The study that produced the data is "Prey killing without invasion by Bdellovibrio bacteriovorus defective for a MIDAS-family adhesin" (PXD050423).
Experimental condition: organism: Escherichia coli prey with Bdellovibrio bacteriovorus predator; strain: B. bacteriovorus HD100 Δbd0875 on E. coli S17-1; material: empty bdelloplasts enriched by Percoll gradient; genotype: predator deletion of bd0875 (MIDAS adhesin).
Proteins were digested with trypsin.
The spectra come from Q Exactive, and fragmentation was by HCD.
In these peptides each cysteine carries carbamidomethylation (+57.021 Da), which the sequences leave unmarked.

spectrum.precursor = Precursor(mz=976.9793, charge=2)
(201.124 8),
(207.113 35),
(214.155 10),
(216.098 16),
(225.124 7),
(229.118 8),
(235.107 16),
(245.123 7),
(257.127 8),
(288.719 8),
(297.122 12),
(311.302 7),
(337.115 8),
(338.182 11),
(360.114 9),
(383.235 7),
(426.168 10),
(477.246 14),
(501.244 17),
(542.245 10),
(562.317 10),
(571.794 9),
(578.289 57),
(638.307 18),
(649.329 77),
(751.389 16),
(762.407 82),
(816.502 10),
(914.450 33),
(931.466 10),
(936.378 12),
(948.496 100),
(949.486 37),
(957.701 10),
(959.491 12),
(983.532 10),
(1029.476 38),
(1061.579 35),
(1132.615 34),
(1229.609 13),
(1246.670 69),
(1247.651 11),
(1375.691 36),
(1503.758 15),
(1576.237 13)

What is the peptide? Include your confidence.
AYSQQENALWLATSQSR, probability 0.99

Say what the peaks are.
207.113 = a2 | 216.098 = internal SQ | 235.107 = b2 | 245.123 = y2-NH3 | 257.127 = internal QQ | 477.246 = y4 | 578.289 = y5 | 649.329 = y6 | 762.407 = y7 | 931.466 = y8-NH3 | 948.496 = y8 | 1061.579 = y9 | 1132.615 = y10 | 1229.609 = y11-NH3 | 1246.670 = y11 | 1375.691 = b12 | 1503.758 = y13

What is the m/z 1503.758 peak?
Ion y13 is the peak at m/z 1503.758: the last 13 residues (QENALWLATSQSR), charge 1+.

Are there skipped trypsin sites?
None.

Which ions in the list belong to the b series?
b2 and b12.